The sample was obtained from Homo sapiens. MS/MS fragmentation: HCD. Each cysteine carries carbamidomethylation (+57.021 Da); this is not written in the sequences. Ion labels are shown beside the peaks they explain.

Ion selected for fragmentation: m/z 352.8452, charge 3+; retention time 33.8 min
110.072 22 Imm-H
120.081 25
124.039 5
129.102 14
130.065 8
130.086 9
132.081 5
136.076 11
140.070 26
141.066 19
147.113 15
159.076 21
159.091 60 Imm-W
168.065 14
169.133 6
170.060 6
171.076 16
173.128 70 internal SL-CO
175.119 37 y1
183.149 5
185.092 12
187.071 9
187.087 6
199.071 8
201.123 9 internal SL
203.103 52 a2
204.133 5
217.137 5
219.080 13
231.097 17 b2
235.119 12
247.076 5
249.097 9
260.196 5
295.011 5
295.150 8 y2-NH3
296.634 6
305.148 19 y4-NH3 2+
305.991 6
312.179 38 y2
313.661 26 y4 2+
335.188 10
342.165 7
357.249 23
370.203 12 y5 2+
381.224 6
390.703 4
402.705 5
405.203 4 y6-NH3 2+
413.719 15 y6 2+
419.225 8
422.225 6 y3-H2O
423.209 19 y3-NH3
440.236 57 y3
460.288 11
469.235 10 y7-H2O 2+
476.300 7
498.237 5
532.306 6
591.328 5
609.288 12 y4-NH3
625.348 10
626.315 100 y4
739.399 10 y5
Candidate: TESLWQHR
Estimated confidence: almost certain, 99%
Modified residues: none; Elemental formula: C46H69N15O14; Precursor error: -1.0 ppm; Intensity explained: 59%; Precursor neutral mass: 1055.514 Da; Residues whose order the peaks leave open: T1-E2